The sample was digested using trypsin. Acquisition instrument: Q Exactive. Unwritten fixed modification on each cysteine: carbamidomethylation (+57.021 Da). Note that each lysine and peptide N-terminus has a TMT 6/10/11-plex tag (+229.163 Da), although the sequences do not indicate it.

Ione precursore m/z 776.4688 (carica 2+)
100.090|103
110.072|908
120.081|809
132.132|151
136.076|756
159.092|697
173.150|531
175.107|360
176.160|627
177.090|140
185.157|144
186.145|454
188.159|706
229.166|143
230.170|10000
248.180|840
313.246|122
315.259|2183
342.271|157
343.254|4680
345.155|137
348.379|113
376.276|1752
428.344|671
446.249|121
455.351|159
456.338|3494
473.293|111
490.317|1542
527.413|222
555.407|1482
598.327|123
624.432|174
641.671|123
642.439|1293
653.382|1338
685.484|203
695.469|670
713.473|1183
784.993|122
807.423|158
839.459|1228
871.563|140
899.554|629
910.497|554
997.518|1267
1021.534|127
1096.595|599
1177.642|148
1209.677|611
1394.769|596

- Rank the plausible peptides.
  LIVSAWYNK
Confidence in the match: 0.99

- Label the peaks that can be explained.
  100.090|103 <?>
110.072|908 <?>
120.081|809 <?>
132.132|151 <?>
136.076|756 <immonium Y>
159.092|697 <immonium W>
173.150|531 <?>
175.107|360 <?>
176.160|627 <?>
177.090|140 <?>
185.157|144 <?>
186.145|454 <?>
188.159|706 <?>
229.166|143 <?>
230.170|10000 <tag ion>
248.180|840 <?>
313.246|122 <?>
315.259|2183 <a1>
342.271|157 <?>
343.254|4680 <b1>
345.155|137 <SAW internal>
348.379|113 <?>
376.276|1752 <y1>
428.344|671 <a2>
446.249|121 <?>
455.351|159 <?>
456.338|3494 <b2>
473.293|111 <y2-17>
490.317|1542 <y2>
527.413|222 <a3>
555.407|1482 <b3>
598.327|123 <?>
624.432|174 <b4-18>
641.671|123 <?>
642.439|1293 <b4>
653.382|1338 <y3>
685.484|203 <a5>
695.469|670 <b5-18>
713.473|1183 <b5>
784.993|122 <?>
807.423|158 <?>
839.459|1228 <y4>
871.563|140 <a6>
899.554|629 <b6>
910.497|554 <y5>
997.518|1267 <y6>
1021.534|127 <?>
1096.595|599 <y7>
1177.642|148 <?>
1209.677|611 <y8>
1394.769|596 <?>

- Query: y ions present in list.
  y1, y2, y3, y4, y5, y6, y7 and y8.

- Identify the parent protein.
  Protein Hook homolog 1 (HOOK1, Q9UJC3), residues 664 to 672.